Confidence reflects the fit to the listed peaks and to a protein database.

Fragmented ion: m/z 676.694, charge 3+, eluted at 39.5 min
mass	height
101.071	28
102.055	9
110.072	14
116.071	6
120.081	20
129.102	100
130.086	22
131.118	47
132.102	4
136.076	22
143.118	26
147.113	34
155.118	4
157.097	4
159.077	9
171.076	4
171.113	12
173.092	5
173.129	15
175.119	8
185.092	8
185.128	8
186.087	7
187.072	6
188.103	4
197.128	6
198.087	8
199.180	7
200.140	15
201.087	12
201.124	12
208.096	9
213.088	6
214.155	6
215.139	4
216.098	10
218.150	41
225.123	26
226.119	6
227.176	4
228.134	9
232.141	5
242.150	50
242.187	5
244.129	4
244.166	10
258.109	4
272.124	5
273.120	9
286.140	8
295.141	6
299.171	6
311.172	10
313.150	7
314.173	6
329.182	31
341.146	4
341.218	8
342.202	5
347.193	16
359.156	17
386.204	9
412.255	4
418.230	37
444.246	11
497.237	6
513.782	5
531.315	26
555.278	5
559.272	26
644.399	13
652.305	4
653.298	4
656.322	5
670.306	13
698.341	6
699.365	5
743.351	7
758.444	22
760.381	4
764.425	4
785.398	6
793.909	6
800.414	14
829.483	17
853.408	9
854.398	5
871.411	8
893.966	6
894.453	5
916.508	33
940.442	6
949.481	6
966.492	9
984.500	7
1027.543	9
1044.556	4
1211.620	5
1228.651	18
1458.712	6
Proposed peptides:
1. IQSLKDDPSQSANLLAEAK (0.99)
Mods: none | Chemical formula: C86H146N24O32 | Matched intensity: 69% | Bond coverage: 15 of 18 | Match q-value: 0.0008 | From protein: Immunoglobulin G-binding protein A (spa, P38507) | Species: Staphylococcus aureus | Peptide ends: one end was not made by the enzyme | Residues whose order the peaks leave open: I1-Q2, P8-S9
Peak labels:
mz,ion
129.10,y_1-H2O
242.15,b_2
218.15,y_2
418.23,y_4
147.11,y_1
916.51,y_9
329.18,b_3
101.07,immonium Q
225.12,b_2-NH3
531.32,y_5
130.09,y_1-NH3
758.44,y_7
1228.65,y_12
359.16,int. KDD
829.48,y_8
347.19,y_3
200.14,y_2-H2O
800.41,b_7
644.40,y_6
201.09,int. AE
201.12,y_2-NH3
444.25,int. SLKD
311.17,b_3-H2O
216.10,int. QS
273.12,int. SAN
966.49,b_9-H2O
386.20,int. SANL
102.06,immonium E
1027.54,y_10-NH3
159.08,int. SA
228.13,int. NL
185.09,int. PS
185.13,int. LA
198.09,int. QS-H2O
341.22,int. NLL
984.50,b_9
313.15,int. PSQ
199.18,int. LL-CO
186.09,int. AN
949.48,y_18-NH3++
793.91,y_15++
314.17,int. LAE
893.97,y_17++
295.14,int. PSQ-H2O
1458.71,y_14
299.17,int. ANL
214.16,a_2
213.09,int. DP
785.40,y_15-NH3++
173.09,int. AE-CO
513.78,y_10-H2O++
242.19,int. LK
1211.62,y_12-NH3
272.12,int. AEA
157.10,int. PS-CO
244.13,int. KD
227.18,int. LL
412.26,int. ANLL
188.10,int. QS-CO

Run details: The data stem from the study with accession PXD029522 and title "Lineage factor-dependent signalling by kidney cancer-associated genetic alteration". Origin (species): Homo sapiens. The sample: material: cells; health: clear cell renal cell carcinoma; treatment: anti-HIF2A pull-down. Digestion of the proteins employed trypsin. The fragmentation method was HCD, and the measurements were made on Q Exactive.